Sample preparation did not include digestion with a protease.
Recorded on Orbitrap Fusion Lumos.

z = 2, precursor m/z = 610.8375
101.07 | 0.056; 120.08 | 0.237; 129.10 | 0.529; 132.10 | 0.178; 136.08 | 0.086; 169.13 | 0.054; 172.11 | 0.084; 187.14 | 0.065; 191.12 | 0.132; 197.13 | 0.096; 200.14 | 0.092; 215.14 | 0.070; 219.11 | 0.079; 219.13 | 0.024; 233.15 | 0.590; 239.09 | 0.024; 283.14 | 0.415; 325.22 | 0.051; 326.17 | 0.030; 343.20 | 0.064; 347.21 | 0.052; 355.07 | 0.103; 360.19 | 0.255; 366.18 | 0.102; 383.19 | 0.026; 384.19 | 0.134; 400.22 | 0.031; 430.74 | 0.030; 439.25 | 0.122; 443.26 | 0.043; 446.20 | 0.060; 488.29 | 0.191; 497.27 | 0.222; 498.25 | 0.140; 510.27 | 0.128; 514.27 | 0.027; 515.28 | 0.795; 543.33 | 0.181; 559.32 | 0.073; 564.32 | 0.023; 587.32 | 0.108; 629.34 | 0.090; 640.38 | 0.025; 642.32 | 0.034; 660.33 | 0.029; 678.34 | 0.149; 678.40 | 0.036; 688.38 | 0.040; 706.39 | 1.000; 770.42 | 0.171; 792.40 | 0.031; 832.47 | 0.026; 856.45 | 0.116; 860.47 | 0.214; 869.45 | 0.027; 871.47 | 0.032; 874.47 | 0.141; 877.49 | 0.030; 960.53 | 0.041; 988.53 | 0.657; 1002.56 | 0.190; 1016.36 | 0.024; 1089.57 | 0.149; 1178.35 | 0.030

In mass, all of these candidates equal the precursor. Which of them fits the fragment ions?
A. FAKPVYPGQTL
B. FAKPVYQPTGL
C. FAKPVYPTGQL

Option A: FAKPVYPGQTL. How many b and y ions match? 14 for A, 10 for B and 10 for C.

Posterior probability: 0.99
Ions assigned: 101.07 [imm(Q)]; 120.08 [imm(F)]; 132.10 [y1]; 136.08 [imm(Y)]; 169.13 [int PV-CO]; 191.12 [a2]; 197.13 [int PV]; 200.14 [int AK]; 215.14 [y2-H2O]; 219.11 [b2]; 233.15 [y2]; 283.14 [int PGQ]; 325.22 [int KPV]; 343.20 [y3-H2O]; 347.21 [b3]; 360.19 [int PVY]; 384.19 [int PGQT]; 400.22 [y4-H2O]; 430.74 [b8²⁺]; 446.20 [int YPGQ]; 488.29 [int KPVY]; 497.27 [y5-H2O]; 498.25 [y5-NH3]; 514.27 [int PVYPG]; 515.28 [y5]; 543.33 [b5]; 642.32 [int PVYPGQ]; 660.33 [y6-H2O]; 678.34 [y6]; 678.40 [a6]; 688.38 [b6-H2O]; 706.39 [b6]; 832.47 [a8]; 856.45 [y8-H2O]; 860.47 [b8]; 874.47 [y8]; 960.53 [a9]; 988.53 [b9]; 1002.56 [y9]; 1089.57 [b10]